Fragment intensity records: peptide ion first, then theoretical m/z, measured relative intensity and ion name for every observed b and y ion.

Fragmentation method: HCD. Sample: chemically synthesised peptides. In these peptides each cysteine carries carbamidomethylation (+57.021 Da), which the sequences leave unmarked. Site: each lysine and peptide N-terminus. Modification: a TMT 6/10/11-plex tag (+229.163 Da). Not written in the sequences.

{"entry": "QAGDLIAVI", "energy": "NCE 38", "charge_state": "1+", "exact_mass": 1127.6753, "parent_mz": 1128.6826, "peakList": [[358.229,22,"b1"],[429.266,10,"b2"],[486.287,5,"b3"],[601.314,100,"b4"],[714.398,44,"b5"],[827.482,28,"b6"],[898.520,19,"b7"],[997.588,3,"b8"]]}

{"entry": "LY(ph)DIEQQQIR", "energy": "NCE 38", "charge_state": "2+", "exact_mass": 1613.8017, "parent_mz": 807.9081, "peakList": [[175.119,89,"y1"],[288.203,18,"y2"],[343.254,47,"b1"],[416.262,16,"y3"],[544.320,14,"y4"],[586.284,17,"b2"],[672.379,44,"y5"],[701.311,100,"b3"],[801.421,20,"y6"],[814.395,45,"b4"],[914.505,77,"y7"],[943.438,59,"b5"],[1029.532,15,"y8"],[1071.496,26,"b6"],[1199.555,12,"b7"],[1272.562,13,"y9"],[1327.613,11,"b8"]]}

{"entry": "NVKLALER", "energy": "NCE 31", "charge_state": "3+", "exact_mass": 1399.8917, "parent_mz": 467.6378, "peakList": [[175.119,77,"y1"],[304.162,1,"y2"],[344.213,8,"b1"],[400.773,20,"b3++"],[417.246,3,"y3"],[443.282,2,"b2"],[457.315,26,"b4++"],[479.816,7,"y6++"],[488.283,5,"y4"],[492.834,56,"b5++"],[529.350,9,"y7++"],[549.376,48,"b6++"],[601.367,5,"y5"],[613.897,100,"b7++"]]}

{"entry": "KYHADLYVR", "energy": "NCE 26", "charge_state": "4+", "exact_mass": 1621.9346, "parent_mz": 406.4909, "peakList": [[175.119,19,"y1"],[274.187,6,"y2"],[275.671,2,"y4++"],[296.522,50,"b3+++"],[320.201,12,"b4+++"],[358.543,47,"b5+++"],[368.703,2,"y6++"],[375.749,100,"b2++"],[396.238,9,"b6+++"],[437.251,30,"y3"],[444.279,41,"b3++"],[450.592,2,"b7+++"],[483.615,22,"b8+++"],[537.311,7,"b5++"],[550.335,29,"y4"],[665.362,40,"y5"],[736.399,28,"y6"]]}

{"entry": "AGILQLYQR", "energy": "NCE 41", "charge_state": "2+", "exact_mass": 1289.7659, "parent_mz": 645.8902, "peakList": [[175.119,67,"y1"],[301.207,23,"b1"],[303.178,13,"y2"],[358.229,44,"b2"],[466.241,9,"y3"],[471.313,92,"b3"],[579.325,9,"y4"],[584.397,73,"b4"],[707.383,5,"y5"],[712.456,100,"b5"],[820.468,13,"y6"],[825.540,25,"b6"],[933.552,4,"y7"],[988.603,4,"b7"],[990.573,15,"y8"]]}

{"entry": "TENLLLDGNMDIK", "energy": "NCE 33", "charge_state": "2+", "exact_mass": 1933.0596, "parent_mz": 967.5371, "peakList": [[331.218,17,"b1"],[376.276,53,"y1"],[460.260,26,"b2"],[489.360,100,"y2"],[574.303,33,"b3"],[604.387,12,"y3"],[687.387,43,"b4"],[735.427,7,"y4"],[800.472,45,"b5"],[849.470,3,"y5"],[906.492,55,"y6"],[913.556,21,"b6"],[1021.519,21,"y7"],[1028.583,45,"b7"],[1085.604,3,"b8"],[1134.603,17,"y8"],[1199.647,7,"b9"],[1247.687,10,"y9"],[1330.687,3,"b10"],[1360.771,3,"y10"],[1445.714,16,"b11"],[1474.814,3,"y11"]]}

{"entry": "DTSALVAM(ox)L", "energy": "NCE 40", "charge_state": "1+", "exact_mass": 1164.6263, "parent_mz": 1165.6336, "peakList": [[345.197,31,"b1"],[446.245,22,"b2"],[533.277,62,"b3"],[604.314,100,"b4"],[717.398,66,"b5"],[816.466,16,"b6"],[887.504,6,"b7"]]}